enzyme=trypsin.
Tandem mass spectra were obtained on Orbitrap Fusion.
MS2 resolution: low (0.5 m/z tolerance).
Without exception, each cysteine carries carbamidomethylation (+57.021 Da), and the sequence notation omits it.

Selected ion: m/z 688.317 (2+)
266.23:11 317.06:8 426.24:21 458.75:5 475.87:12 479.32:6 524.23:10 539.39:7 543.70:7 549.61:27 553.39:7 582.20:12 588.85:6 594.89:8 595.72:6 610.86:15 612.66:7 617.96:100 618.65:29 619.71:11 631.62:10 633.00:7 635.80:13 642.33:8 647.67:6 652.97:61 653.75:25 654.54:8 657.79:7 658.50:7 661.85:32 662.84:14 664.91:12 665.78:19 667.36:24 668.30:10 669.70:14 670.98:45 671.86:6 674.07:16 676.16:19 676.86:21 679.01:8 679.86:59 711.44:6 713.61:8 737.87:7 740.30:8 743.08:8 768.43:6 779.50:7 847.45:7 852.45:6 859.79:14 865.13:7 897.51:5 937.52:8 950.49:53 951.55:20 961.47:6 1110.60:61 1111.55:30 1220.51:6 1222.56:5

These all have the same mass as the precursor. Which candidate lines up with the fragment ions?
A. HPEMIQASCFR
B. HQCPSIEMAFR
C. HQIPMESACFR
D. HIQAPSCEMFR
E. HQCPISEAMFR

The peptide is HQCPISEAMFR (E). Tally of matched b and y ions: 2 for A, 9 for B, 5 for C, 2 for D and 11 for E.

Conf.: firm, 99%
Fragment matches:
1110.60 y9
652.97 y5
950.49 y8
1111.55 y9 iso1
426.24 b3
951.55 y8 iso1
610.86 y10-H2O++
475.87 y8++
266.23 b2
524.23 y4
740.30 y6
852.45 b7
1220.51 y10-H2O